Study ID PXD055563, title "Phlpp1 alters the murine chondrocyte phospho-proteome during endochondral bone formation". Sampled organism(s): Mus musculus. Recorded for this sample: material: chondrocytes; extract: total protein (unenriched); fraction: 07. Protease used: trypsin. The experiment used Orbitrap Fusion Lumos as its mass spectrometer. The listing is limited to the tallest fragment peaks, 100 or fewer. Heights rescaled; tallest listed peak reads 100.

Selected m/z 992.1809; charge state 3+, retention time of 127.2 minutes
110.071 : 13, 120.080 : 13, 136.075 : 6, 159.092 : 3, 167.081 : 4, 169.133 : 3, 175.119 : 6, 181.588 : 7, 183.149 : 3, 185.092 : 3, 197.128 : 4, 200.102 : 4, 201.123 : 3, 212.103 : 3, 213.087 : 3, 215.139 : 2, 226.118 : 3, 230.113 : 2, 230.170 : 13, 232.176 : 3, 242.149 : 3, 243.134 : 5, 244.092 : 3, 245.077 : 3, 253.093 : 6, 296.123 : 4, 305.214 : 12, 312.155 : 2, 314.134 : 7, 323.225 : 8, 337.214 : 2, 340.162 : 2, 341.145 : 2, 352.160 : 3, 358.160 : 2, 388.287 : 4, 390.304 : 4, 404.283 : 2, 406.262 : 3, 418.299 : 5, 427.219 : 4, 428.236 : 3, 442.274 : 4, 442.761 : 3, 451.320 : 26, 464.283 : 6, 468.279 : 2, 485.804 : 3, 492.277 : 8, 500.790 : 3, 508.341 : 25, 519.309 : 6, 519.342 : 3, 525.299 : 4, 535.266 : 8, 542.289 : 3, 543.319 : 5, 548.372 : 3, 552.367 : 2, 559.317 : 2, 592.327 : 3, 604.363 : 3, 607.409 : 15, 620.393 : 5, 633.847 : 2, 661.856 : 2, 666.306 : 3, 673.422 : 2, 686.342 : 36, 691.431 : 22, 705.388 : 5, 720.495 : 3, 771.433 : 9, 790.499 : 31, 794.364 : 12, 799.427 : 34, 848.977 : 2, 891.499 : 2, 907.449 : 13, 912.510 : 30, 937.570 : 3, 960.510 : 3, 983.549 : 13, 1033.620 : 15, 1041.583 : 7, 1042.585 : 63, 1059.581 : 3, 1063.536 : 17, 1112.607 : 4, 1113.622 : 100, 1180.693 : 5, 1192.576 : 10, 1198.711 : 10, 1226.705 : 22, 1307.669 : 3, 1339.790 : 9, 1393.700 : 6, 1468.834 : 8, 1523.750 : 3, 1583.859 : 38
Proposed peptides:
  [+304.2071]-HEDLLAQATGIESLEGVLQMMQTR (secure)
Modifications: a TMTpro tag on the N-terminus | Elemental formula: C120[13C]7H213N33[15N]2O42S2 | Explained intensity: 27% | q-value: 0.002 | Neutral mass: 2973.521 Da | Order not fixed by the main ion series: E2-D3, Q7-L14, G16-V17, M21-T23
Identified fragments: 110.071: imm H, 175.119: y1, 212.103: internal ATG-H2O, 230.113: internal ATG, 305.214: intact tag, 358.160: internal EDL, 442.274: b1, 492.277: b6²⁺, 535.266: y4, 543.319: a2, 661.856: b10-H2O²⁺, 666.306: y5, 686.342: b3, 771.433: a4, 794.364: y6, 799.427: b4, 907.449: y7, 912.510: b5, 983.549: b6, 1063.536: y9, 1192.576: y10